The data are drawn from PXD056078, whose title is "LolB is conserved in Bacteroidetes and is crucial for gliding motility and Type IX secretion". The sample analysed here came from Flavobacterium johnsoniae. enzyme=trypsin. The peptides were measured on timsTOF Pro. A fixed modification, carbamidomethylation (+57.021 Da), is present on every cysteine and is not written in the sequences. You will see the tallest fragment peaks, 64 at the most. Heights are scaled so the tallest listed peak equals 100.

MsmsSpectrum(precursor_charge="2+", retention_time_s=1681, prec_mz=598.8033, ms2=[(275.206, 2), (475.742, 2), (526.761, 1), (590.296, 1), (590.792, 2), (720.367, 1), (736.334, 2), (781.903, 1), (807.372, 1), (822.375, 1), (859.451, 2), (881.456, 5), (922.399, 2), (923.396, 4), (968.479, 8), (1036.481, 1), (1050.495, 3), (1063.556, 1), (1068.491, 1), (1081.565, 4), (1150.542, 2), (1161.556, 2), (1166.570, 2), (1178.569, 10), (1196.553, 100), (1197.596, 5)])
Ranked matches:
- DLSPLAGMDKK with a sodium ion in place of a proton (+21.982 Da) (unlocalised) (fairly confident, 90%)
Protein match: Small ribosomal subunit protein uS3 (rpsC, A5FMZ4); Taxon: Flavobacterium johnsoniae
Interpreted peaks:
ion	m/z
y2	275.206
y8	881.456
y9	968.479
y10	1081.565
b9	922.399
b10	1050.495
y9-H2O++	475.742
y10-H2O	1063.556
p-NH3++	590.296